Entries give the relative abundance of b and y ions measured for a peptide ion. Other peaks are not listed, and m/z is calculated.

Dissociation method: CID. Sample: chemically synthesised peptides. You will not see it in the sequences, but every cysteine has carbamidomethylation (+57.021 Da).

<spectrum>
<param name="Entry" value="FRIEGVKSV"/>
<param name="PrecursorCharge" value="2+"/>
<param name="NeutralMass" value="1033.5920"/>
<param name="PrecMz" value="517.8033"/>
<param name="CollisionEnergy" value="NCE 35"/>
<peakList>
  <p moz="205.1183" int="15" label="y2"/>
  <p moz="245.1552" int="1" label="y5^2"/>
  <p moz="273.6554" int="1" label="b4^2"/>
  <p moz="302.1661" int="1" label="b5^2"/>
  <p moz="304.1768" int="4" label="b2"/>
  <p moz="333.2133" int="12" label="y3"/>
  <p moz="351.7003" int="1" label="b6^2"/>
  <p moz="366.2185" int="1" label="y7^2"/>
  <p moz="415.7478" int="6" label="b7^2"/>
  <p moz="417.2609" int="3" label="b3"/>
  <p moz="432.2816" int="2" label="y4"/>
  <p moz="444.2691" int="2" label="y8^2"/>
  <p moz="459.2638" int="100" label="b8^2"/>
  <p moz="489.3031" int="7" label="y5"/>
  <p moz="546.3035" int="14" label="b4"/>
  <p moz="603.3250" int="5" label="b5"/>
  <p moz="618.3457" int="1" label="y6"/>
  <p moz="702.3933" int="97" label="b6"/>
  <p moz="731.4298" int="3" label="y7"/>
  <p moz="830.4883" int="65" label="b7"/>
  <p moz="887.5309" int="1" label="y8"/>
  <p moz="917.5203" int="1" label="b8"/>
</peakList>
</spectrum>

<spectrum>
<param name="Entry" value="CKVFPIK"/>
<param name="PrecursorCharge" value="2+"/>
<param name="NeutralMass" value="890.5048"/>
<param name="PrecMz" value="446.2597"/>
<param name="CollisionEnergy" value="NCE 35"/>
<peakList>
  <p moz="147.1128" int="23" label="y1"/>
  <p moz="260.1969" int="6" label="y2"/>
  <p moz="268.1385" int="1" label="b4^2"/>
  <p moz="289.1329" int="18" label="b2"/>
  <p moz="316.6649" int="19" label="b5^2"/>
  <p moz="357.2496" int="48" label="y3"/>
  <p moz="366.2444" int="8" label="y6^2"/>
  <p moz="373.2069" int="3" label="b6^2"/>
  <p moz="388.2013" int="30" label="b3"/>
  <p moz="504.3181" int="50" label="y4"/>
  <p moz="535.2697" int="28" label="b4"/>
  <p moz="603.3865" int="100" label="y5"/>
  <p moz="632.3225" int="7" label="b5"/>
  <p moz="731.4814" int="4" label="y6"/>
  <p moz="745.4066" int="82" label="b6"/>
</peakList>
</spectrum>

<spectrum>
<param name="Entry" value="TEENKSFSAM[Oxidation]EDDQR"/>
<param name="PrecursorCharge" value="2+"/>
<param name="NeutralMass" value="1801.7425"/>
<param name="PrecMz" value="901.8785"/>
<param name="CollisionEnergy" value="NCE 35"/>
<peakList>
  <p moz="303.1775" int="51" label="y2"/>
  <p moz="360.1401" int="3" label="b3"/>
  <p moz="418.2045" int="17" label="y3"/>
  <p moz="462.2089" int="1" label="b8^2"/>
  <p moz="474.1831" int="8" label="b4"/>
  <p moz="484.1929" int="1" label="y8^2"/>
  <p moz="533.2314" int="11" label="y4"/>
  <p moz="571.2451" int="1" label="b10^2"/>
  <p moz="601.2432" int="1" label="y10^2"/>
  <p moz="602.2780" int="13" label="b5"/>
  <p moz="662.2740" int="11" label="y5"/>
  <p moz="665.2906" int="10" label="y11^2"/>
  <p moz="689.3101" int="18" label="b6"/>
  <p moz="693.2799" int="1" label="b12^2"/>
  <p moz="722.3121" int="27" label="y12^2"/>
  <p moz="750.7934" int="1" label="b13^2"/>
  <p moz="786.8334" int="27" label="y13^2"/>
  <p moz="809.3094" int="17" label="y6"/>
  <p moz="814.8227" int="1" label="b14^2"/>
  <p moz="836.3785" int="18" label="b7"/>
  <p moz="851.3547" int="4" label="y14^2"/>
  <p moz="880.3465" int="36" label="y7"/>
  <p moz="923.4105" int="8" label="b8"/>
  <p moz="967.3785" int="51" label="y8"/>
  <p moz="994.4476" int="8" label="b9"/>
  <p moz="1114.4470" int="47" label="y9"/>
  <p moz="1141.4830" int="7" label="b10"/>
  <p moz="1201.4790" int="100" label="y10"/>
  <p moz="1270.5256" int="10" label="b11"/>
  <p moz="1329.5740" int="8" label="y11"/>
  <p moz="1385.5526" int="22" label="b12"/>
  <p moz="1443.6169" int="3" label="y12"/>
  <p moz="1500.5795" int="73" label="b13"/>
  <p moz="1572.6594" int="2" label="y13"/>
  <p moz="1628.6381" int="3" label="b14"/>
</peakList>
</spectrum>

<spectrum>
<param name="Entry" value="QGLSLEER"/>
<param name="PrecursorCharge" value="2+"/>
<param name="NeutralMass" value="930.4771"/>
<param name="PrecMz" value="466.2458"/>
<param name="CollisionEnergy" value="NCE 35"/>
<peakList>
  <p moz="175.1190" int="8" label="y1"/>
  <p moz="186.0873" int="3" label="b2"/>
  <p moz="299.1714" int="16" label="b3"/>
  <p moz="304.1616" int="46" label="y2"/>
  <p moz="317.1638" int="5" label="y5^2"/>
  <p moz="373.7058" int="8" label="y6^2"/>
  <p moz="386.2034" int="3" label="b4"/>
  <p moz="402.2165" int="1" label="y7^2"/>
  <p moz="433.2041" int="100" label="y3"/>
  <p moz="499.2875" int="2" label="b5"/>
  <p moz="546.2882" int="44" label="y4"/>
  <p moz="628.3301" int="5" label="b6"/>
  <p moz="633.3203" int="53" label="y5"/>
  <p moz="746.4043" int="7" label="y6"/>
  <p moz="757.3727" int="2" label="b7"/>
  <p moz="803.4258" int="4" label="y7"/>
</peakList>
</spectrum>

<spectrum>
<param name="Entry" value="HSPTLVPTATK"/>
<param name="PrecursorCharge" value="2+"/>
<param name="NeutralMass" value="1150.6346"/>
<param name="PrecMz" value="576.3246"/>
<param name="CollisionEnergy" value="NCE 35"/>
<peakList>
  <p moz="225.0982" int="34" label="b2"/>
  <p moz="248.1605" int="1" label="y2"/>
  <p moz="259.1526" int="1" label="y5^2"/>
  <p moz="318.1792" int="1" label="b6^2"/>
  <p moz="319.1976" int="1" label="y3"/>
  <p moz="322.1510" int="1" label="b3"/>
  <p moz="365.2289" int="1" label="y7^2"/>
  <p moz="366.7056" int="1" label="b7^2"/>
  <p moz="415.7527" int="1" label="y8^2"/>
  <p moz="417.2294" int="1" label="b8^2"/>
  <p moz="420.2453" int="1" label="y4"/>
  <p moz="423.1987" int="1" label="b4"/>
  <p moz="452.7480" int="1" label="b9^2"/>
  <p moz="464.2791" int="2" label="y9^2"/>
  <p moz="503.2718" int="1" label="b10^2"/>
  <p moz="507.7951" int="4" label="y10^2"/>
  <p moz="517.2980" int="13" label="y5"/>
  <p moz="536.2827" int="1" label="b5"/>
  <p moz="616.3665" int="4" label="y6"/>
  <p moz="635.3511" int="6" label="b6"/>
  <p moz="729.4505" int="1" label="y7"/>
  <p moz="732.4039" int="1" label="b7"/>
  <p moz="830.4982" int="2" label="y8"/>
  <p moz="833.4516" int="1" label="b8"/>
  <p moz="904.4887" int="1" label="b9"/>
  <p moz="927.5510" int="100" label="y9"/>
  <p moz="1005.5364" int="3" label="b10"/>
  <p moz="1014.5830" int="11" label="y10"/>
</peakList>
</spectrum>

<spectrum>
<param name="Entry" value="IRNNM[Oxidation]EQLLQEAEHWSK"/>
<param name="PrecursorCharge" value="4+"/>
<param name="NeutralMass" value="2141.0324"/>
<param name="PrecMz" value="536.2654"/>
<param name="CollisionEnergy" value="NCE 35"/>
<peakList>
  <p moz="186.4325" int="1" label="y4^3"/>
  <p moz="229.4467" int="1" label="y5^3"/>
  <p moz="234.1448" int="1" label="y2"/>
  <p moz="249.6428" int="1" label="b4^2"/>
  <p moz="253.1258" int="3" label="y6^3"/>
  <p moz="270.1924" int="4" label="b2"/>
  <p moz="279.1452" int="2" label="y4^2"/>
  <p moz="296.1400" int="1" label="y7^3"/>
  <p moz="323.1605" int="14" label="b5^2"/>
  <p moz="338.8262" int="3" label="y8^3"/>
  <p moz="343.6665" int="1" label="y5^2"/>
  <p moz="376.5208" int="3" label="y9^3"/>
  <p moz="379.1850" int="15" label="y6^2"/>
  <p moz="384.2354" int="3" label="b3"/>
  <p moz="387.6818" int="21" label="b6^2"/>
  <p moz="414.2155" int="5" label="y10^3"/>
  <p moz="420.2242" int="8" label="y3"/>
  <p moz="443.7063" int="10" label="y7^2"/>
  <p moz="451.7111" int="36" label="b7^2"/>
  <p moz="456.9017" int="4" label="y11^3"/>
  <p moz="498.2783" int="15" label="b4"/>
  <p moz="499.9159" int="31" label="y12^3"/>
  <p moz="507.7356" int="14" label="y8^2"/>
  <p moz="508.2531" int="35" label="b8^2"/>
  <p moz="548.9277" int="5" label="y13^3"/>
  <p moz="557.2831" int="3" label="y4"/>
  <p moz="564.2776" int="100" label="y9^2"/>
  <p moz="564.7952" int="100" label="b9^2"/>
  <p moz="574.9458" int="2" label="b14^3"/>
  <p moz="586.9420" int="3" label="y14^3"/>
  <p moz="620.8196" int="67" label="y10^2"/>
  <p moz="624.9564" int="5" label="y15^3"/>
  <p moz="628.8244" int="3" label="b10^2"/>
  <p moz="645.3137" int="7" label="b5"/>
  <p moz="665.9829" int="2" label="b16^3"/>
  <p moz="676.9901" int="21" label="y16^3"/>
  <p moz="684.8489" int="79" label="y11^2"/>
  <p moz="686.3256" int="17" label="y5"/>
  <p moz="693.3457" int="2" label="b11^2"/>
  <p moz="728.8643" int="1" label="b12^2"/>
  <p moz="749.3702" int="37" label="y12^2"/>
  <p moz="757.3628" int="4" label="y6"/>
  <p moz="774.3563" int="4" label="b6"/>
  <p moz="822.8879" int="2" label="y13^2"/>
  <p moz="861.9150" int="1" label="b14^2"/>
  <p moz="886.4053" int="5" label="y7"/>
  <p moz="902.4149" int="7" label="b7"/>
  <p moz="998.4707" int="1" label="b16^2"/>
  <p moz="1014.4639" int="1" label="y8"/>
  <p moz="1015.4990" int="2" label="b8"/>
  <p moz="1127.5480" int="1" label="y9"/>
  <p moz="1128.5830" int="1" label="b9"/>
  <p moz="1240.6321" int="1" label="y10"/>
</peakList>
</spectrum>